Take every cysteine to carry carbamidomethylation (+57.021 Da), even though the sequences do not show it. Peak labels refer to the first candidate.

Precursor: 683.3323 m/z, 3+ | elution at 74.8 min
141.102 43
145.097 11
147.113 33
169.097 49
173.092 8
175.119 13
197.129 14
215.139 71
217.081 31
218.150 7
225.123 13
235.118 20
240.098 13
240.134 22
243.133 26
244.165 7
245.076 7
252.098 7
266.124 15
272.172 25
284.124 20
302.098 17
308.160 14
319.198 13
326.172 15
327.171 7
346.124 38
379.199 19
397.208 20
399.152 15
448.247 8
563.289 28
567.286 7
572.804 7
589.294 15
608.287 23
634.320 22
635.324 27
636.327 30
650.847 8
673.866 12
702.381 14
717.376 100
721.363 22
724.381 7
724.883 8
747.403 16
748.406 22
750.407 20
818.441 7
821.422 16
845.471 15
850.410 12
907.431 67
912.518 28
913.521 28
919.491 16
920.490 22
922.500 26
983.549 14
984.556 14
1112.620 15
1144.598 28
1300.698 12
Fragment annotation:
y1 +K: 147.113
y2 +A: 218.150
y3 +T: 319.198
y7: 717.376
y8 +K: 845.471
y11 +GNQ: 1144.598
y11++: 572.804
y13 +GV: 1300.698
y13++: 650.847
y14++ +F: 724.381
b2 +AP: 169.097
b3 +A: 240.134
a2: 141.102
int. PAD: 284.124
int. ADD: 302.098
int. PADD: 399.152
y14++ M+1: 724.883
Leading candidate: APADDMFGVGNQKPTAETAK 99%
Modified residues: none
Precursor error: +3.4 ppm
Matched intensity: 30%
Bond coverage: 10 of 19
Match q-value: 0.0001
Protein's organism: Mus musculus
Residues whose order the peaks leave open: A1-P2, D4-M6, G8-V9, G10-Q12, P14-E17

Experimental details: Origin (species): Mus musculus. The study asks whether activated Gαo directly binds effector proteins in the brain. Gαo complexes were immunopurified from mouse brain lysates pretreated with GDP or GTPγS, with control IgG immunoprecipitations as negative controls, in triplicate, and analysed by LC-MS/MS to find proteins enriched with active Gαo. Recorded for this sample: material: whole brain lysate immunoprecipitate; treatment: control IgG IP; extract: gel plug in-gel tryptic digest. Protein digestion was performed with trypsin. Instrument for these spectra: Q Exactive Plus.